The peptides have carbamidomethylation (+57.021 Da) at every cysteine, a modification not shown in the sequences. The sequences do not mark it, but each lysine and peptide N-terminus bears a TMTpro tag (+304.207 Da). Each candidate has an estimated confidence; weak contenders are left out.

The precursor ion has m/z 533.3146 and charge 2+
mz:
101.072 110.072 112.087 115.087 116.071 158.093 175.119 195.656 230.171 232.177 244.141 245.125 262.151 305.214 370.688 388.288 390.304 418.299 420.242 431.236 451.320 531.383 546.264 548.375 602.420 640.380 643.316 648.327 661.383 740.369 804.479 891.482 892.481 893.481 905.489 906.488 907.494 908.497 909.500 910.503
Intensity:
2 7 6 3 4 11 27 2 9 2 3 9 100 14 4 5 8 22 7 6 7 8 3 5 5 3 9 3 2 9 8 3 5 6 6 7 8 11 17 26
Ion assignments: 175.119 -> y1 +R, 262.151 -> y2 +S, 648.327 -> y6, 418.299 -> b1 +L, 531.383 -> b2 +L, 602.420 -> b3 +A, 804.479 -> b5 +SD, 158.093 -> y1-17, 244.141 -> y2-18, 245.125 -> y2-17, 390.304 -> a1, 112.087 -> immonium R-17, 305.214 -> whole tag
Sequence: LLASDSR
Certainty: very high
PTMs: only the fixed ones
Formula: C39[13C]7H81N11[15N]2O15
Calculated monoisotopic mass: 1064.6151 Da
Precursor mass error: -0.4 ppm
Cleavages seen: 5 of 6
Residues the ladder does not order: S4-D5

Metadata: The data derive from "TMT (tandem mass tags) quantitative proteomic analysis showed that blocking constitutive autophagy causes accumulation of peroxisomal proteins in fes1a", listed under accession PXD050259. Source species: Arabidopsis thaliana. Experimental condition: material: seedlings; medium: MS solid medium. The protease used was trypsin. Acquisition: HCD on Q Exactive HF.